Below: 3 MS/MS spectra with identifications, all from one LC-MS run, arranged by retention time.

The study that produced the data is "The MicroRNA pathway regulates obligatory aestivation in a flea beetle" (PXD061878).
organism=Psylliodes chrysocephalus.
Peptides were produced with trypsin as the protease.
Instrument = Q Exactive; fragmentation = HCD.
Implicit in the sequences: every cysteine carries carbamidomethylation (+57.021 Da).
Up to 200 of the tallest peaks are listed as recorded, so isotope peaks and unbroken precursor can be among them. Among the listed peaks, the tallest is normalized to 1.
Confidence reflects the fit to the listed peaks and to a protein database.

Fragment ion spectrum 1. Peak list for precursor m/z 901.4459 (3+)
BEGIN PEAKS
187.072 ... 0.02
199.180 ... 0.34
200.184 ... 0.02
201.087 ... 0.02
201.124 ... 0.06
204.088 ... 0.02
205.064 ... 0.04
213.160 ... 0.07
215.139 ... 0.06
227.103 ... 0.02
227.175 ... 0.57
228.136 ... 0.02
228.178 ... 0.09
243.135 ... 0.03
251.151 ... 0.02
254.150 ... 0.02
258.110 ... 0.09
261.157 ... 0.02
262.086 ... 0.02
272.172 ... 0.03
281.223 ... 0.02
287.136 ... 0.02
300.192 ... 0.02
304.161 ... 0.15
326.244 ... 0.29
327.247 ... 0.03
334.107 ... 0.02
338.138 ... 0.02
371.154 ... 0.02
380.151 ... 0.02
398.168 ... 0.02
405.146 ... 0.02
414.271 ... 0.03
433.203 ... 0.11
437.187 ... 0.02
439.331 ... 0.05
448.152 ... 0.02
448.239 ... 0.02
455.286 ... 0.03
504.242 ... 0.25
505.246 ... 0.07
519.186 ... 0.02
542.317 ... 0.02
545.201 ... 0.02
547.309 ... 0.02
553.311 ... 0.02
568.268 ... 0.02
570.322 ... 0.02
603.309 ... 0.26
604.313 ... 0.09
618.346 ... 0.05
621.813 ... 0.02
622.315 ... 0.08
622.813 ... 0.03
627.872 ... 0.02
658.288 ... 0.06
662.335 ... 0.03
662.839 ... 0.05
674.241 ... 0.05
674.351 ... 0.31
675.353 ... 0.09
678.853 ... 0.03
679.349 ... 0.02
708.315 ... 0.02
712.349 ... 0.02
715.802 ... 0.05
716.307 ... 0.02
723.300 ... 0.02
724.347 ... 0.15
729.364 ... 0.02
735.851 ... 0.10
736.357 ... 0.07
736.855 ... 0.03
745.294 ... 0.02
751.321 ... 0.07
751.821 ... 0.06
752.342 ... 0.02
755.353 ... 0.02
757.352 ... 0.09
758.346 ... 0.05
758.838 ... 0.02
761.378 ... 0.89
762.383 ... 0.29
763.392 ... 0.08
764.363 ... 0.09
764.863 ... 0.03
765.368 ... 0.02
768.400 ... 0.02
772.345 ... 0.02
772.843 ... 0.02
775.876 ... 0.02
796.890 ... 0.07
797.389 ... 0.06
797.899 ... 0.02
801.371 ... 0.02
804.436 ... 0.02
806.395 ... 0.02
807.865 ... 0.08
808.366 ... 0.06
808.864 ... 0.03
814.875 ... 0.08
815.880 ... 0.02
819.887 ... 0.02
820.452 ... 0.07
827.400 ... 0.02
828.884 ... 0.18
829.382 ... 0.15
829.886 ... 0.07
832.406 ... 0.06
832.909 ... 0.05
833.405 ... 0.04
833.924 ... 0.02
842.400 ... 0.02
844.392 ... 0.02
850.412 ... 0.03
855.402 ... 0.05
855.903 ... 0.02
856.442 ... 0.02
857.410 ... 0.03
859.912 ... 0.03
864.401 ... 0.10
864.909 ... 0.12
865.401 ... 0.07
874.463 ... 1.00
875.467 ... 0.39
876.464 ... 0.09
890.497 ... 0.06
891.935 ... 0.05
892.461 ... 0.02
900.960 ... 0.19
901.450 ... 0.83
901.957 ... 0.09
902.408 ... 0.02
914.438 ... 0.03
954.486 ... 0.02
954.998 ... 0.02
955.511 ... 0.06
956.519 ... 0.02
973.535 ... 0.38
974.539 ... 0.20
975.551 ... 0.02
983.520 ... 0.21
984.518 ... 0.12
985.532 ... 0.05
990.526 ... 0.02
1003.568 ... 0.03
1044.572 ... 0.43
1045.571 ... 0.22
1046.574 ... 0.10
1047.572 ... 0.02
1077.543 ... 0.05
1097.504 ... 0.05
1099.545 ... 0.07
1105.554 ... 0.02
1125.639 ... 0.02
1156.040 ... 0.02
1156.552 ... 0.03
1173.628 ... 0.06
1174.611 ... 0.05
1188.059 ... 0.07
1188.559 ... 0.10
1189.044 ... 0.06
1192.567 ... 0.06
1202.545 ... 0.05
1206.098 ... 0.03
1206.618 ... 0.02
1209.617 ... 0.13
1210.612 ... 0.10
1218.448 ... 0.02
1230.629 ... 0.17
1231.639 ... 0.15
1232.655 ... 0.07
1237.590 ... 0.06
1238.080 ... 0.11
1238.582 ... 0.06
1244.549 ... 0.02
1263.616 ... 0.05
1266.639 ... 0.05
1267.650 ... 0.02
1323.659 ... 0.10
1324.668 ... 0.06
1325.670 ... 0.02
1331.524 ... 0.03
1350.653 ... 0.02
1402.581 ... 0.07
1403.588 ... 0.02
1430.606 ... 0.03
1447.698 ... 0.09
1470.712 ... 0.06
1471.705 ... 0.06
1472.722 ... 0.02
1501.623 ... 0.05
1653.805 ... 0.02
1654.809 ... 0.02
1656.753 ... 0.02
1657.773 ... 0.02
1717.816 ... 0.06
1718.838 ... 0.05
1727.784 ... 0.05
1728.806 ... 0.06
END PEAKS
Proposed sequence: ILVIEDHYPEGGM(+15.99)GEAVLSAVAEER at M+2 - 99%
Observed mass: 2701.316 Da (M+2 peak)
Fragment assignments: 304.161 -> y2, 433.203 -> y3, 504.242 -> y4, 603.309 -> y5, 674.351 -> y6, 761.378 -> y7, 874.463 -> y8, 973.535 -> y9, 1044.572 -> y10, 1173.628 -> y11, 1230.629 -> y12, 1717.816 -> y17, 1188.059 -> y22^2+, 1237.590 -> y23^2+, 227.175 -> b2, 326.244 -> b3, 439.331 -> b4, 820.452 -> b7, 983.520 -> b8, 1209.617 -> b10, 1266.639 -> b11, 1323.659 -> b12, 662.335 -> b12^2+, 1470.712 -> b13, 735.851 -> b13^2+, 764.363 -> b14^2+, 1656.753 -> b15, 828.884 -> b15^2+, 1727.784 -> b16, 864.401 -> b16^2+, 1263.616 -> b24^2+, 287.136 -> y2-NH3, 856.442 -> y8-H2O, 955.511 -> y9-H2O, 1653.805 -> y17-CH4SO, 850.412 -> y17-H2O^2+, 1156.040 -> y22-CH4SO^2+, 755.353 -> b14-H2O^2+, 819.887 -> b15-H2O^2+, 855.402 -> b16-H2O^2+, 199.180 -> a2, 187.072 -> EG internal, 201.087 -> EA internal, 201.124 -> LS internal, 205.064 -> GM(+15.99) internal, 213.160 -> LV internal, 215.139 -> IE-CO internal, 227.103 -> PE internal, 243.135 -> IE internal, 258.110 -> GEA internal, 262.086 -> GGM(+15.99) internal, 300.192 -> VLS internal, 334.107 -> M(+15.99)GE internal, 405.146 -> M(+15.99)GEA internal, 455.286 -> LVIE internal, 545.201 -> EDHY internal, 200.184 -> a2 isotope, 228.178 -> b2 isotope, 327.247 -> b3 isotope, 505.246 -> y4 isotope, 604.313 -> y5 isotope, 662.839 -> b12^2+ isotope, 675.353 -> y6 isotope, 736.357 -> b13^2+ isotope, 736.855 -> b13^2+ 2nd isotope, 762.383 -> y7 isotope, 763.392 -> y7 2nd isotope, 764.863 -> b14^2+ isotope, 765.368 -> b14^2+ 2nd isotope, 829.382 -> b15^2+ isotope, 829.886 -> b15^2+ 2nd isotope, 855.903 -> b16-H2O^2+ isotope, 864.909 -> b16^2+ isotope, 875.467 -> y8 isotope, 876.464 -> y8 2nd isotope, 956.519 -> y9-H2O isotope, 974.539 -> y9 isotope, 975.551 -> y9 2nd isotope, 984.518 -> b8 isotope, 1045.571 -> y10 isotope, 1046.574 -> y10 2nd isotope, 1047.572 -> y10 3rd isotope, 1156.552 -> y22-CH4SO^2+ isotope, 1188.559 -> y22^2+ isotope, 1210.612 -> b10 isotope, 1231.639 -> y12 isotope, 1267.650 -> b11 isotope, 1324.668 -> b12 isotope, 1325.670 -> b12 2nd isotope, 1471.705 -> b13 isotope, 1654.809 -> y17-CH4SO isotope

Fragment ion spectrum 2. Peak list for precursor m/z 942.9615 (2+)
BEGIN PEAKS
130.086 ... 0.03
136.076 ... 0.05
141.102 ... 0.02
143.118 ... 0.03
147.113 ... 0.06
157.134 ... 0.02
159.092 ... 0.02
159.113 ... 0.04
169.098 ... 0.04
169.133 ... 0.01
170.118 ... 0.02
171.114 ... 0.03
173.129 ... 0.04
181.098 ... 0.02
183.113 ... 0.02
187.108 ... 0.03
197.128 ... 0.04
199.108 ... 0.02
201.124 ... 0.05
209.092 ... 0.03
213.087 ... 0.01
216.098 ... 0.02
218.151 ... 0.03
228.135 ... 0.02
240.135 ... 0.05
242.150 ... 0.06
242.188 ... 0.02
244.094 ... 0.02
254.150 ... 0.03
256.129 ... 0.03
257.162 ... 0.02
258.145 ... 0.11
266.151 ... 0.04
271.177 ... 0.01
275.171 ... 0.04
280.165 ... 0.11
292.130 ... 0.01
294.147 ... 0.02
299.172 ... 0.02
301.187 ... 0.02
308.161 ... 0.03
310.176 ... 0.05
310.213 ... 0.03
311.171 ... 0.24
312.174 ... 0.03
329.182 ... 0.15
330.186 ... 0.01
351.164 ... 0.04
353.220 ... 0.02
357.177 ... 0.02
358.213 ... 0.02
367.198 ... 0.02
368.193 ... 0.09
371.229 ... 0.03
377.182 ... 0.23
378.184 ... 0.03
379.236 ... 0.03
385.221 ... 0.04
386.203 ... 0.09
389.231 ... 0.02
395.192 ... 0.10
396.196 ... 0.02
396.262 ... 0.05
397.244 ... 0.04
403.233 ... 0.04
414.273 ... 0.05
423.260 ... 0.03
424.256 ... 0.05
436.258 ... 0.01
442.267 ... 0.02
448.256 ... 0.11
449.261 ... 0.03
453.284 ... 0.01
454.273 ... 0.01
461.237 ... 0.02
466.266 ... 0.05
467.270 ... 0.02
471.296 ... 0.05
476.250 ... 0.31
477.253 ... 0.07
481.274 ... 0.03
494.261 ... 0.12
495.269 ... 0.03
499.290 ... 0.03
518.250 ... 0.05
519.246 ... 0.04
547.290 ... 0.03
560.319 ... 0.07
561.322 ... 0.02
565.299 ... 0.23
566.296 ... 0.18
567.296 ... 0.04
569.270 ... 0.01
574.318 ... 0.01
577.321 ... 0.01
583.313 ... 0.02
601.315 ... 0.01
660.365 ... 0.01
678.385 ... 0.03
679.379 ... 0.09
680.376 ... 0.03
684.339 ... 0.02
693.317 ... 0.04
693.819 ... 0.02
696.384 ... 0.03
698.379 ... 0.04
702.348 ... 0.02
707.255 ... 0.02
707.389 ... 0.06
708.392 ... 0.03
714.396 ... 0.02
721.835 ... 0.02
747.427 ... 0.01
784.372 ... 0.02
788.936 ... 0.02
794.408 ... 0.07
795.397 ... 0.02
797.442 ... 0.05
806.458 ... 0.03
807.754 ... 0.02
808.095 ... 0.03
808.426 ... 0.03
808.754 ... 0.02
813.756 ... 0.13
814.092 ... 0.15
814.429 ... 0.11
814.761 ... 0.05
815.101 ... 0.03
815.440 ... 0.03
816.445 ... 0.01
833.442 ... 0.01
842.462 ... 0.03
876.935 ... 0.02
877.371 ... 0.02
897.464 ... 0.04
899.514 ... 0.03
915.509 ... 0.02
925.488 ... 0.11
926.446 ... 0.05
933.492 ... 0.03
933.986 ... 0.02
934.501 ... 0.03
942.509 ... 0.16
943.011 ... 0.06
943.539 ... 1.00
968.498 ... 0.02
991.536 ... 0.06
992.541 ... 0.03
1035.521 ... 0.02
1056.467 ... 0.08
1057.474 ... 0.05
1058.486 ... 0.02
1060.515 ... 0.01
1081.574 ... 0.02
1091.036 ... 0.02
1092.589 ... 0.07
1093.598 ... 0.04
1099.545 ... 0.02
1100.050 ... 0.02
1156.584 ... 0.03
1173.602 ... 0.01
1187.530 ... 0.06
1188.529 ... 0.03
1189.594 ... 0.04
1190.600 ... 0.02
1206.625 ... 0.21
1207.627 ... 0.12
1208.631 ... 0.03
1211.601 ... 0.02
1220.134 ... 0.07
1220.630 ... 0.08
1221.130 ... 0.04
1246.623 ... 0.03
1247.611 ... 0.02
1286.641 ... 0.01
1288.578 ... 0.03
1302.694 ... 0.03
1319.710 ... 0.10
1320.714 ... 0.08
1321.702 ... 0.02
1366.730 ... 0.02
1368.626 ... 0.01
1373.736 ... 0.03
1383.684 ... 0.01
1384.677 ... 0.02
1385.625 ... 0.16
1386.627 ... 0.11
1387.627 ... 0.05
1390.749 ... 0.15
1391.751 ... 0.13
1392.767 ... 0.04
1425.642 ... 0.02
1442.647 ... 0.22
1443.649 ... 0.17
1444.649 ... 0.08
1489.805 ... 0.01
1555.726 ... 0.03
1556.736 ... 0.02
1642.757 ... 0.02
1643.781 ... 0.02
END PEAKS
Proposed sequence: AGISLGPTMMMDIYQQK at M+1 - 99%
Observed mass: 1883.908 Da (M+1 peak)
Fragment assignments: 147.113 -> y1, 275.171 -> y2, 403.233 -> y3, 679.379 -> y5, 794.408 -> y6, 1056.467 -> y8, 1187.530 -> y9, 1288.578 -> y10, 1385.625 -> y11, 693.317 -> y11^2+, 1442.647 -> y12, 721.835 -> y12^2+, 1555.726 -> y13, 1642.757 -> y14, 242.150 -> b3, 329.182 -> b4, 442.267 -> b5, 499.290 -> b6, 130.086 -> y1-NH3, 257.162 -> y2-H2O, 258.145 -> y2-NH3, 385.221 -> y3-H2O, 386.203 -> y3-NH3, 1425.642 -> y12-NH3, 311.171 -> b4-H2O, 424.256 -> b5-H2O, 481.274 -> b6-H2O, 301.187 -> a4, 414.273 -> a5, 471.296 -> a6, 256.129 -> GPT internal, 371.229 -> GISL internal, 707.255 -> PTMMMD internal, 136.076 -> Imm-Y, 312.174 -> b4-H2O isotope, 330.186 -> b4 isotope, 680.376 -> y5 isotope, 693.819 -> y11^2+ isotope, 1057.474 -> y8 isotope, 1058.486 -> y8 2nd isotope, 1188.529 -> y9 isotope, 1386.627 -> y11 isotope, 1387.627 -> y11 2nd isotope, 1443.649 -> y12 isotope, 1444.649 -> y12 2nd isotope, 1556.736 -> y13 isotope

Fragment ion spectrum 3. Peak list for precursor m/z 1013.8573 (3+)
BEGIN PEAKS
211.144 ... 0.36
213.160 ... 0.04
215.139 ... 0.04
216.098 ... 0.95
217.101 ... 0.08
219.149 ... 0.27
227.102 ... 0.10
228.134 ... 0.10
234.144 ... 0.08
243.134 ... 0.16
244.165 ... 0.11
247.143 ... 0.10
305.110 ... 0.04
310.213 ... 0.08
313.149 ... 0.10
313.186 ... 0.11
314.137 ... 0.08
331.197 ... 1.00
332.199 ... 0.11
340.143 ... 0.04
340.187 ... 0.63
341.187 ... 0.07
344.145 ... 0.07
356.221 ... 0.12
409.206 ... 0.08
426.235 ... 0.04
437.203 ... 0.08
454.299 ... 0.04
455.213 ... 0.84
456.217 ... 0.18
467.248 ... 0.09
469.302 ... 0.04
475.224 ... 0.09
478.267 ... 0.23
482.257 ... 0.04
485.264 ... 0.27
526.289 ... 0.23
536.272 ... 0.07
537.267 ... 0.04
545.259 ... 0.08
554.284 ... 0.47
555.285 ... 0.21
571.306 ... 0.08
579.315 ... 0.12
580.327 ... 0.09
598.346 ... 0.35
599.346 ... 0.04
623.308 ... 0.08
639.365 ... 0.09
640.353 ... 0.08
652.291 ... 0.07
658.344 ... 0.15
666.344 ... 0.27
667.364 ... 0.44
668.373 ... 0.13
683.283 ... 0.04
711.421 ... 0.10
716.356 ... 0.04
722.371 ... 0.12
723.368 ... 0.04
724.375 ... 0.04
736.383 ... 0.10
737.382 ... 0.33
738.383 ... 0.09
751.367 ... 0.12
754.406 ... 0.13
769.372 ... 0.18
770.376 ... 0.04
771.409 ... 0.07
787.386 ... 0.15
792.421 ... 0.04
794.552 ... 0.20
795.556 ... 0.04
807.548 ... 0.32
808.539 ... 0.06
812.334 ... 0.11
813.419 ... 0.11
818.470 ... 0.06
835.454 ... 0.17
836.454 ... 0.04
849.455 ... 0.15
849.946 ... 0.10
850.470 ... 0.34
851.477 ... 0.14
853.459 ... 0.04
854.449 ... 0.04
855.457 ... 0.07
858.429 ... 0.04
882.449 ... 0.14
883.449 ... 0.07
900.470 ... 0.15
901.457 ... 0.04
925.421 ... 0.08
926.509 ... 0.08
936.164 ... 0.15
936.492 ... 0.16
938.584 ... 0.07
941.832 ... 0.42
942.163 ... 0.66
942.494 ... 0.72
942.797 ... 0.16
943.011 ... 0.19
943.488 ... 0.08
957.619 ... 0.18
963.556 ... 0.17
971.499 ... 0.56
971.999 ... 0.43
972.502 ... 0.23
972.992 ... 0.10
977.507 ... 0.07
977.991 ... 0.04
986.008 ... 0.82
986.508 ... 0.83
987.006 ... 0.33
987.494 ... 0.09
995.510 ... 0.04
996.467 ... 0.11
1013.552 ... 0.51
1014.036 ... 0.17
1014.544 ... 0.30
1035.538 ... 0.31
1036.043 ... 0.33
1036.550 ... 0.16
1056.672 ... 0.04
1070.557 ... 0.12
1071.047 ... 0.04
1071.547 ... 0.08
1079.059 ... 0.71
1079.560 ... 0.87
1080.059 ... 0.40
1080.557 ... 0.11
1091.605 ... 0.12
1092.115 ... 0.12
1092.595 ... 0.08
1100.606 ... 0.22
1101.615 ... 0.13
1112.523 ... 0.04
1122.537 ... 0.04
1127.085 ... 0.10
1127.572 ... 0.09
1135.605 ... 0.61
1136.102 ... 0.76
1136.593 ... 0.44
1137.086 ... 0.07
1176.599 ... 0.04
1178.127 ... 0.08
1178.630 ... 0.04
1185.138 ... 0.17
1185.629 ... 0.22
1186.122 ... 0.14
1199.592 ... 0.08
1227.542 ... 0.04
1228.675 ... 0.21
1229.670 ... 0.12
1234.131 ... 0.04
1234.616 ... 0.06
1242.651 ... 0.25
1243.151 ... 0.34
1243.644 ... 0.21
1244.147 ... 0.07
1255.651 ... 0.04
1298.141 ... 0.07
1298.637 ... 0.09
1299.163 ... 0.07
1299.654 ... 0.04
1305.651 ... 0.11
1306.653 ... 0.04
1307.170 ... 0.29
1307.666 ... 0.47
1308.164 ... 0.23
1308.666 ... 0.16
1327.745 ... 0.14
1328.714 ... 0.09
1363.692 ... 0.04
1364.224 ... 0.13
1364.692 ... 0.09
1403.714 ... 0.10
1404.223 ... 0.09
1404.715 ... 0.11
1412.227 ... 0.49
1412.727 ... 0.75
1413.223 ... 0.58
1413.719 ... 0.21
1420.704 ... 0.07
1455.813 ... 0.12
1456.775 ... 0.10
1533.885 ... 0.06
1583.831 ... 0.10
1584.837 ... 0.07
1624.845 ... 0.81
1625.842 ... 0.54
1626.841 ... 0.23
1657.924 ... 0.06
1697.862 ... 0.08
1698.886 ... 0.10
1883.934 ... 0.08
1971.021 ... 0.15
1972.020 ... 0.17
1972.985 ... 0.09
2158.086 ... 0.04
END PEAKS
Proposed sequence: SQPLEDVLSVSWNQQVQHILASTFPSK at M+1 - 99%
Observed mass: 3038.550 Da (M+1 peak)
Fragment assignments: 234.144 -> y2, 331.197 -> y3, 478.267 -> y4, 579.315 -> y5, 666.344 -> y6, 737.382 -> y7, 850.470 -> y8, 963.556 -> y9, 1100.606 -> y10, 1228.675 -> y11, 1327.745 -> y12, 1455.813 -> y13, 1583.831 -> y14, 792.421 -> y14^2+, 849.455 -> y15^2+, 1971.021 -> y17, 986.008 -> y17^2+, 1035.538 -> y18^2+, 1079.059 -> y19^2+, 1135.605 -> y20^2+, 1185.138 -> y21^2+, 1242.651 -> y22^2+, 1307.170 -> y23^2+, 1363.692 -> y24^2+, 1412.227 -> y25^2+, 941.832 -> y25^3+, 216.098 -> b2, 313.149 -> b3, 426.235 -> b4, 769.372 -> b7, 882.449 -> b8, 313.186 -> y3-H2O, 977.507 -> y17-NH3^2+, 1070.557 -> y19-NH3^2+, 1127.085 -> y20-NH3^2+, 1176.599 -> y21-NH3^2+, 1234.131 -> y22-NH3^2+, 1298.141 -> y23-H2O^2+, 1403.714 -> y25-NH3^2+, 409.206 -> b4-NH3, 537.267 -> b5-H2O, 652.291 -> b6-H2O, 751.367 -> b7-H2O, 1178.127 -> b21-H2O^2+, 211.144 -> PL internal, 213.160 -> VL internal, 215.139 -> LE-CO internal, 228.134 -> QV internal, 243.134 -> LE internal, 340.187 -> PLE internal, 344.145 -> EDV internal, 455.213 -> PLED internal, 554.284 -> PLEDV internal, 667.364 -> PLEDVL internal, 217.101 -> b2 isotope, 332.199 -> y3 isotope, 341.187 -> PLE internal isotope, 456.217 -> PLED internal isotope, 555.285 -> PLEDV internal isotope, 668.373 -> PLEDVL internal isotope, 738.383 -> y7 isotope, 770.376 -> b7 isotope, 851.477 -> y8 isotope, 883.449 -> b8 isotope, 942.163 -> y25^3+ isotope, 942.494 -> y25^3+ 2nd isotope, 986.508 -> y17^2+ isotope, 987.006 -> y17^2+ 2nd isotope, 1036.043 -> y18^2+ isotope, 1036.550 -> y18^2+ 2nd isotope, 1079.560 -> y19^2+ isotope, 1080.059 -> y19^2+ 2nd isotope, 1080.557 -> y19^2+ 3rd isotope, 1101.615 -> y10 isotope, 1136.102 -> y20^2+ isotope, 1136.593 -> y20^2+ 2nd isotope, 1137.086 -> y20^2+ 3rd isotope, 1178.630 -> b21-H2O^2+ isotope, 1185.629 -> y21^2+ isotope, 1186.122 -> y21^2+ 2nd isotope, 1229.670 -> y11 isotope, 1243.151 -> y22^2+ isotope, 1243.644 -> y22^2+ 2nd isotope, 1244.147 -> y22^2+ 3rd isotope, 1298.637 -> y23-H2O^2+ isotope, 1307.666 -> y23^2+ isotope, 1308.164 -> y23^2+ 2nd isotope, 1308.666 -> y23^2+ 3rd isotope, 1404.223 -> y25-NH3^2+ isotope, 1404.715 -> y25-NH3^2+ 2nd isotope, 1412.727 -> y25^2+ isotope, 1413.223 -> y25^2+ 2nd isotope, 1413.719 -> y25^2+ 3rd isotope, 1584.837 -> y14 isotope, 1972.020 -> y17 isotope